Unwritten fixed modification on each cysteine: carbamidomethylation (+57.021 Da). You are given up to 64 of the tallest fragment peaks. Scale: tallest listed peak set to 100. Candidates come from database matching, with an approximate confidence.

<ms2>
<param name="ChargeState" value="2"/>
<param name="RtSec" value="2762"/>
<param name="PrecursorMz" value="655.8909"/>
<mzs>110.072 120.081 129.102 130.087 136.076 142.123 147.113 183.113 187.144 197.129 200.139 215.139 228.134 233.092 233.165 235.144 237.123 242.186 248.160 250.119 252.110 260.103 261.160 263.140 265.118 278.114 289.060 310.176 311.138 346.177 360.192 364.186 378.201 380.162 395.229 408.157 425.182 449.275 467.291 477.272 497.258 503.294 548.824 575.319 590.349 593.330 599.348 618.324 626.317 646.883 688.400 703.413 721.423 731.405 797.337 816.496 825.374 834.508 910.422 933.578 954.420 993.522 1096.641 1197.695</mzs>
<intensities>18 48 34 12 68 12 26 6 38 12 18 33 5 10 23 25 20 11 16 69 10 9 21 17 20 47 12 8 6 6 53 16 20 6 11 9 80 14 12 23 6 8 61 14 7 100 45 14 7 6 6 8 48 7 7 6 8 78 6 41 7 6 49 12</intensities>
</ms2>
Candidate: ITYVLKPTFTK
Certainty: 0.99
Modified residues: none | Monoisotopic mass: 1309.7646 Da | Mass error: +2.0 ppm | Matched intensity: 69% | Cleavages seen: 9 of 10 | Neutral mass: 1309.767 Da
Ions assigned: 120.081 [immonium F] | 129.102 [y1-H2O] | 130.087 [y1-NH3] | 136.076 [immonium Y] | 147.113 [y1] | 187.144 [a2] | 197.129 [b2-H2O] | 215.139 [b2] | 235.144 [int(YV-CO)] | 237.123 [int(TY-CO)] | 242.186 [int(LK)] | 248.160 [y2] | 263.140 [int(YV)] | 265.118 [int(TY)] | 346.177 [int(PTF)] | 360.192 [b3-H2O] | 364.186 [int(TYV)] | 378.201 [b3] | 395.229 [y3] | 449.275 [a4] | 467.291 [y8^2] | 477.272 [b4] | 548.824 [y9^2] | 575.319 [y5-H2O] | 593.330 [y5] | 599.348 [y10^2] | 646.883 [parent-H2O^2] | 703.413 [y6-H2O] | 721.423 [y6] | 816.496 [y7-H2O] | 834.508 [y7] | 933.578 [y8] | 1096.641 [y9] | 1197.695 [y10]

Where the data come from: Taxon: Homo sapiens. Ions fragmented via HCD.